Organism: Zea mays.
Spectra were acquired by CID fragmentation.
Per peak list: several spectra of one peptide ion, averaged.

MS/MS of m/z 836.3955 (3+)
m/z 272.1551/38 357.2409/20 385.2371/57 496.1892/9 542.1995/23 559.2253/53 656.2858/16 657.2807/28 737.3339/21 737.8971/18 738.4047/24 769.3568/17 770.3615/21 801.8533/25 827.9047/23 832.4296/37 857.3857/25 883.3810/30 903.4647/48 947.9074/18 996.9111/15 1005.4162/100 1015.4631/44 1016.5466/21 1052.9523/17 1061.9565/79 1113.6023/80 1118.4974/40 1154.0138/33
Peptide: SLALLDEYESEELGTSLC(+57.02)ANHR
Certainty: 99%
Modifications: carbamidomethylation on C18; Calculated monoisotopic mass: 2506.1646 Da; Matched intensity: 62%; Backbone bonds with an ion: 12 of 21
Peak annotations: b3 (272.16); a4 (357.24); b4 (385.24); y5 (657.28); y13^2 (737.33); y6 (770.36); y14^2 (801.85); y7 (857.39); y15^2 (883.38); y16^2 (947.91); y17-NH3^2 (996.91); y17^2 (1005.42); y9 (1015.46); y18-H2O^2 (1052.95); y18^2 (1061.96); y19^2 (1118.50); y20^2 (1154.01)